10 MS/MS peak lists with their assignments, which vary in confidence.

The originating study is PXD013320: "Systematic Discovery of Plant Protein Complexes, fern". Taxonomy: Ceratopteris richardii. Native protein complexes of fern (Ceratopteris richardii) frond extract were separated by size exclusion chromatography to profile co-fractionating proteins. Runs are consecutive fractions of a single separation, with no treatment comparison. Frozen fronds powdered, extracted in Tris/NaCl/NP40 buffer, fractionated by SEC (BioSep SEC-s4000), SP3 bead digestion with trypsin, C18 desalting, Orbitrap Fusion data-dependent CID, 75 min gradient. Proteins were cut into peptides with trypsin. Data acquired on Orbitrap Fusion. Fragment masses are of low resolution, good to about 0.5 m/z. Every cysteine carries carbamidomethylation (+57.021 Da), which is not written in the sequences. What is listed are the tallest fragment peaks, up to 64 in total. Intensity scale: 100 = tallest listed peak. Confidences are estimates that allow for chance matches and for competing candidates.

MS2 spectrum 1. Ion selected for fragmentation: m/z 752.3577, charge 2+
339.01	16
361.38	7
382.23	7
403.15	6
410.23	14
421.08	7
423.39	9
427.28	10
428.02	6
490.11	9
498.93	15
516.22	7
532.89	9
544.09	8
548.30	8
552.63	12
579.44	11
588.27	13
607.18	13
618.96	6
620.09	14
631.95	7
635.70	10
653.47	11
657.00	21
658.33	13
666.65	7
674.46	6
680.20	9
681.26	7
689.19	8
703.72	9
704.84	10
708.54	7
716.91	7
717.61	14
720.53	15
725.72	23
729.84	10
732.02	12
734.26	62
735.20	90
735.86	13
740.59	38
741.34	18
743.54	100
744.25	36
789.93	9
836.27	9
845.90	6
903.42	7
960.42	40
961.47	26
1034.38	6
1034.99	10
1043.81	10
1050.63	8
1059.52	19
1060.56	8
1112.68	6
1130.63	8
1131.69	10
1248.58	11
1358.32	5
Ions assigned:
* 403.15 = y4
* 490.11 = y5 +S
* 653.47 = y6 +Y
* 740.59 = y7 +S
* 903.42 = y8 +Y
* 960.42 = y9 +G
* 1059.52 = y10 +V
* 1130.63 = y11 +A
* 544.09 = b6
* 1112.68 = y11-H2O
* 427.28 = b5-H2O
* 428.02 = b5-NH3
* 516.22 = a6
* 743.54 = precursor-H2O 2+
* 744.25 = precursor-NH3 2+
* 961.47 = y9 M+1
* 1060.56 = y10 M+1
Suggested sequence: QSGTAVGYSYSAANK (99%)
Modifications: none | Mass error: +0.5 ppm | Bonds covered: 8 of 14 | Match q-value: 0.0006 | Residues whose order the peaks leave open: Q1-T4, A12-K15

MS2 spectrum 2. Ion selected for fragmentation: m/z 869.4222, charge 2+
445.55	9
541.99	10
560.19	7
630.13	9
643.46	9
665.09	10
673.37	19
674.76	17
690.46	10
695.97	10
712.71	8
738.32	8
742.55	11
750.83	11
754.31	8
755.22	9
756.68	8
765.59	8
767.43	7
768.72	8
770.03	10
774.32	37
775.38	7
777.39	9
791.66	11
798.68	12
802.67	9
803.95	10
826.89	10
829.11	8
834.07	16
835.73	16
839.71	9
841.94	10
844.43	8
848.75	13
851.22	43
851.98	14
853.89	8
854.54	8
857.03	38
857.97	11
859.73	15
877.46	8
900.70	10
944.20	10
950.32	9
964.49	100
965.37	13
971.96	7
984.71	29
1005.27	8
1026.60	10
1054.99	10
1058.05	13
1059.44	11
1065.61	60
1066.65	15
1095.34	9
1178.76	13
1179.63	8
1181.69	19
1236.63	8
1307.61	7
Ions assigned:
* 754.31 = y6
* 964.49 = y8 +PI
* 1065.61 = y9 +T
* 1178.76 = y10 +I
* 1307.61 = y11 +E
* 777.39 = y13 2+ +MD
* 834.07 = y14 2+ +L
* 560.19 = b5
* 673.37 = b6 +I
* 774.32 = b7 +T
* 984.71 = b9 +PI
* 775.38 = b7 M+1
* 965.37 = y8 M+1
* 1066.65 = y9 M+1
* 1179.63 = y10 M+1
Suggested sequence: ALMDEITPIATDEYR (99%)
Modifications: none | Mass error: +0.4 ppm | Bonds covered: 7 of 14 | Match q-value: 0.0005 | Residues whose order the peaks leave open: M3-D4, P8-I9, A10-R15

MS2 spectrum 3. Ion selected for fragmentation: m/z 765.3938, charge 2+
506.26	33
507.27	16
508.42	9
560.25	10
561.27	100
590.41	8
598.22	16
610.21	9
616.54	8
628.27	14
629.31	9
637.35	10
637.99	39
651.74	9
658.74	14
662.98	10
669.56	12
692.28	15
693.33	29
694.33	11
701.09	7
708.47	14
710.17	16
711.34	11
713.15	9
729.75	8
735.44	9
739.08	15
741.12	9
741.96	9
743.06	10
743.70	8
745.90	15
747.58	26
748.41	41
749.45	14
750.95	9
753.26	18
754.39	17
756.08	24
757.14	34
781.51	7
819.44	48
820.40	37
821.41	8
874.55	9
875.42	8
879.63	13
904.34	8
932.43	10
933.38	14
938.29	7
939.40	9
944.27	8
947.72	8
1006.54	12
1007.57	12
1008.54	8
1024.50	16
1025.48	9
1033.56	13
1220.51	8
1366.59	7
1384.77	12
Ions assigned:
* 506.26 = y4
* 748.41 = y6 +NQ
* 819.44 = y7 +A
* 932.43 = y8 +I
* 1033.56 = y9 +T
* 598.22 = b4
* 711.34 = b5 +I
* 1024.50 = b8 +ANQ
* 616.54 = y5-H2O
* 693.33 = b5-H2O
* 1006.54 = b8-H2O
* 694.33 = b5-H2O M+1
* 749.45 = y6 M+1
* 1025.48 = b8 M+1
Suggested sequence: YFWTIANQPYVK (99%)
Modifications: none | Mass error: +1.0 ppm | Bonds covered: 5 of 11 | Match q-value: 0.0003 | Residues whose order the peaks leave open: Y1-W3, N7-Q8, P9-K12

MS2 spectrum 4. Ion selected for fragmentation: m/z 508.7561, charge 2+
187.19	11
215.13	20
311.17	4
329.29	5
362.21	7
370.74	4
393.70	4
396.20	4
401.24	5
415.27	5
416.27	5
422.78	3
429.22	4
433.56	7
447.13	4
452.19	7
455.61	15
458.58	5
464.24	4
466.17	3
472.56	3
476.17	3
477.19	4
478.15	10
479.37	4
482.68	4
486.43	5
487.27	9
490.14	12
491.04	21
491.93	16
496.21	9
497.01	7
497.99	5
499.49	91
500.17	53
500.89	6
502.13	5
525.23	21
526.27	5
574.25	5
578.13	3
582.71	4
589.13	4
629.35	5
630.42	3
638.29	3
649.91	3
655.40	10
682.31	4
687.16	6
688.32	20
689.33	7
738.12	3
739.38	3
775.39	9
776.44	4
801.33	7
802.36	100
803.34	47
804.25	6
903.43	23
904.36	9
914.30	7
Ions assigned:
* 362.21 = y3 +TNK
* 525.23 = y4 +Y
* 688.32 = y5 +Y
* 802.36 = y6 +N
* 903.43 = y7 +T
* 452.19 = y7 2+
* 215.13 = b2 +IT
* 329.29 = b3 +N
* 655.40 = b5 +YY
* 311.17 = b3-H2O
* 638.29 = b5-NH3
* 739.38 = b6-NH3
* 187.19 = a2
* 464.24 = a4
* 499.49 = precursor-H2O 2+
* 526.27 = y4 M+1
* 689.33 = y5 M+1
* 803.34 = y6 M+1
* 904.36 = y7 M+1
Suggested sequence: ITNYYTNK (99%)
Modifications: none | Mass error: +0.2 ppm | Bonds covered: 5 of 7 | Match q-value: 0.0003 | Residues whose order the peaks leave open: T6-K8

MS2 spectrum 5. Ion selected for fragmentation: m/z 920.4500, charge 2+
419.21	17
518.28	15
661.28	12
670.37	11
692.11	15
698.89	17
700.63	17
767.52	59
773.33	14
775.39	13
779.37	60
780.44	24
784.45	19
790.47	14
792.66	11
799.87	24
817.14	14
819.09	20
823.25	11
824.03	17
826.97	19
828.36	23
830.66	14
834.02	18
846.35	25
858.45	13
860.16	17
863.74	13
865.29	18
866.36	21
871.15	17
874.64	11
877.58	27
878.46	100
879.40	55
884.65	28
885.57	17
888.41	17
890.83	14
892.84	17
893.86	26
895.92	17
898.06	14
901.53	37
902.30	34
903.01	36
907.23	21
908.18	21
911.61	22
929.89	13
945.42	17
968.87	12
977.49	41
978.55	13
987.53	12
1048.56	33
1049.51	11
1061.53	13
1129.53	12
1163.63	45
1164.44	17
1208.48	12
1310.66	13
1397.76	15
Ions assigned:
* 419.21 = y5
* 518.28 = y6 +V
* 779.37 = y8 +CT
* 878.46 = y9 +V
* 977.49 = y10 +V
* 1048.56 = y11 +A
* 1163.63 = y12 +D
* 1310.66 = y13 +F
* 1397.76 = y14 +S
* 799.87 = y16 2+ +SN
* 828.36 = y17 2+ +G
* 1061.53 = b11
* 775.39 = b8-NH3
* 846.35 = b9-NH3
* 945.42 = b10-NH3
* 911.61 = precursor-H2O 2+
* 780.44 = y8 M+1
* 879.40 = y9 M+1
* 978.55 = y10 M+1
* 1049.51 = y11 M+1
* 1164.44 = y12 M+1
Suggested sequence: ALGSNSFDAVVCTVGGGTK (99%)
Modifications: only the fixed ones | Mass error: +1.2 ppm | Bonds covered: 11 of 18 | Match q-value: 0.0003 | Residues whose order the peaks leave open: A1-L2, S4-N5, C12-T13, G15-K19

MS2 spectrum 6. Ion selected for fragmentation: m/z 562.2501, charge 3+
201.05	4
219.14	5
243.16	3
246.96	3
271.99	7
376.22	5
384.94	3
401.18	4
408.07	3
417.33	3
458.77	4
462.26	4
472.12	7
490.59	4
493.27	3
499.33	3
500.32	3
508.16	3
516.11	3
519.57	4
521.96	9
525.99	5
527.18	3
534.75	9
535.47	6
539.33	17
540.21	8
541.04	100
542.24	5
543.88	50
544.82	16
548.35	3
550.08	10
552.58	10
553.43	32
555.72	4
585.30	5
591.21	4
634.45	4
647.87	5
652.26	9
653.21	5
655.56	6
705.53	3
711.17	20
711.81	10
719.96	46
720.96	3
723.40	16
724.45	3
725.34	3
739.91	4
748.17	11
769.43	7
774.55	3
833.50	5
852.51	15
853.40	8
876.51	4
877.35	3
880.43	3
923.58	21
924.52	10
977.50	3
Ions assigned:
* 634.45 = y5
* 852.51 = y7 +FA
* 555.72 = y9 2+ +EE
* 719.96 = y12 2+ +QEA
* 769.43 = y13 2+ +V
* 833.50 = b7
* 219.14 = a2
* 853.40 = y7 M+1
Suggested sequence: M(ox)VQEAEEFADEDKK (99%)
Modifications: oxidation on M1 | Mass error: -0.8 ppm | Bonds covered: 5 of 13 | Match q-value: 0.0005 | Residues whose order the peaks leave open: Q3-A5, F8-A9, D10-K14

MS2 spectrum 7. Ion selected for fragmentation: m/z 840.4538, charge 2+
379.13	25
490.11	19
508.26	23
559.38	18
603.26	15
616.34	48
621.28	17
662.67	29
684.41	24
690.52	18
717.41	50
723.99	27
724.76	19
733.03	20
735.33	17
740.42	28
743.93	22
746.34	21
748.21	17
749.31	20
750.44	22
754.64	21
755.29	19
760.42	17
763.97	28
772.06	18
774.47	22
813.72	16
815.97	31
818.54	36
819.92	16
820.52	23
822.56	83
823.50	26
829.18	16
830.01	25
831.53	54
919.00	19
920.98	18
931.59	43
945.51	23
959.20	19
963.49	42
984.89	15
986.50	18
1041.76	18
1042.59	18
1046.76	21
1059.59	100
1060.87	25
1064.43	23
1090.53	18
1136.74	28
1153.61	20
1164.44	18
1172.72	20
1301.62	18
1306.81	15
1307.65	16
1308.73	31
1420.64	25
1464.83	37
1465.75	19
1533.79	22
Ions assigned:
* 559.38 = y4
* 616.34 = y5 +G
* 717.41 = y6 +T
* 931.59 = y8 +TL
* 1059.59 = y9 +Q
* 1172.72 = y10 +I
* 1301.62 = y11 +E
* 1464.83 = y12 +Y
* 733.03 = y12 2+
* 379.13 = b3 +SQY
* 508.26 = b4 +E
* 621.28 = b5 +I
* 749.31 = b6 +Q
* 963.49 = b8 +TL
* 1064.43 = b9 +T
* 1307.65 = b11 +GW
* 1420.64 = b12 +L
* 1533.79 = b13 +L
* 1042.59 = y9-NH3
* 490.11 = b4-H2O
* 603.26 = b5-H2O
* 945.51 = b8-H2O
* 831.53 = precursor-H2O 2+
* 1465.75 = y12 M+1
Suggested sequence: SQYEIQTLTGWLLK (65%); else SQYELQTLTGWLLK (35%)
Leucine and isoleucine cannot be told apart here.

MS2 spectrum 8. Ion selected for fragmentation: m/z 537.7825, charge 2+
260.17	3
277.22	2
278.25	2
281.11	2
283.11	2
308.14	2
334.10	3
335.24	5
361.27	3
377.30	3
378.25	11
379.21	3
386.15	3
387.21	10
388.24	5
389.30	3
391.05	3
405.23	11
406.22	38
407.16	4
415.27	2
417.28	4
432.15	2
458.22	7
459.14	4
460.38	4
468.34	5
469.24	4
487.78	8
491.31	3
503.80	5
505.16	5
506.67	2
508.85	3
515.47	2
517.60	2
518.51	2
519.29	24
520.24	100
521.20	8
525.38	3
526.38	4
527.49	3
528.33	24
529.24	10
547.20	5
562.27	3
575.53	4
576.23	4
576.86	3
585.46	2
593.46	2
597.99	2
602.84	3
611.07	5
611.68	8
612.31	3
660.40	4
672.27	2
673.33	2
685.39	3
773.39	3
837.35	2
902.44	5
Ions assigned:
* 361.27 = y3 +GER
* 547.20 = y4 +W
* 660.40 = y5 +I
* 773.39 = y6 +I
* 902.44 = y7 +E
* 415.27 = b4
* 528.33 = b5 +I
* 378.25 = y6-H2O 2+
* 387.21 = y6 2+ or a4
* 529.24 = b5 M+1
Suggested sequence: TAEIIWGER (90%)
Modifications: none | Mass error: -0.1 ppm | Bonds covered: 5 of 8 | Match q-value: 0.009 | Residues whose order the peaks leave open: T1-A2, G7-R9

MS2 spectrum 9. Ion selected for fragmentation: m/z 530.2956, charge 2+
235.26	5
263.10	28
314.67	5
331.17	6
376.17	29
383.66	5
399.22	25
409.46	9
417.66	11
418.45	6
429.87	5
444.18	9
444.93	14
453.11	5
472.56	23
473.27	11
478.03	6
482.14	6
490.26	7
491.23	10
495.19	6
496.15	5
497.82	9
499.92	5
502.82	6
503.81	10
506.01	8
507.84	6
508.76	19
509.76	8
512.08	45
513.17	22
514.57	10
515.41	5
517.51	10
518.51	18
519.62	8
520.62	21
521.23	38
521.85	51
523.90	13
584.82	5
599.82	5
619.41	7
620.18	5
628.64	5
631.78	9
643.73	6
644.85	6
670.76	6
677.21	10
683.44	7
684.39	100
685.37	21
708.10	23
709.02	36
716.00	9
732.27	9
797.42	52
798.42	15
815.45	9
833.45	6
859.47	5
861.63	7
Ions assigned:
* 684.39 = y6
* 797.42 = y7 +L
* 399.22 = y7 2+
* 263.10 = b2 +VY
* 376.17 = b3 +L
* 235.26 = a2
* 473.27 = y4 or b4
* 521.23 = precursor-H2O 2+
* 685.37 = y6 M+1
Suggested sequence: VYLPNQTPK (85%); else anything else (15%)
Modifications: none | Mass error: +0.6 ppm | Bonds covered: 2 of 8 | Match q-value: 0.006 | Residues whose order the peaks leave open: V1-Y2, P4-K9

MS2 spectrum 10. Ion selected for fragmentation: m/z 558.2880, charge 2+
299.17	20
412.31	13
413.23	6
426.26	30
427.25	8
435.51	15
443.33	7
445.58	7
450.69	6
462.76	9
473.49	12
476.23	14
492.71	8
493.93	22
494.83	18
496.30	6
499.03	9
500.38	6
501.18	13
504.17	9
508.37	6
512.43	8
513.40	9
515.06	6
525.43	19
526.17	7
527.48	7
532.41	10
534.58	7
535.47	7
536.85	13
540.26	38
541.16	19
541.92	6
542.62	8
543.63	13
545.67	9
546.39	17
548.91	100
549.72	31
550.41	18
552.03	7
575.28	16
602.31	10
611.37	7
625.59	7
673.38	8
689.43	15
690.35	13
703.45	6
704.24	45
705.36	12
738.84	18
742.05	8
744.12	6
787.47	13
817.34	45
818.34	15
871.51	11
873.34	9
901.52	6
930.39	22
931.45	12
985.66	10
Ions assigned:
* 476.23 = y4
* 575.28 = y5 +V
* 704.24 = y6 +E
* 817.34 = y7 +L
* 930.39 = y8 +I
* 299.17 = b3 +GQI
* 412.31 = b4 +L
* 548.91 = precursor-H2O 2+
* 705.36 = y6 M+1
* 818.34 = y7 M+1
* 931.45 = y8 M+1
Suggested sequence: GQILEVDGER (99%)
Modifications: none | Mass error: -0.4 ppm | Bonds covered: 5 of 9 | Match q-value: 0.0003 | Residues whose order the peaks leave open: G1-Q2, D7-R10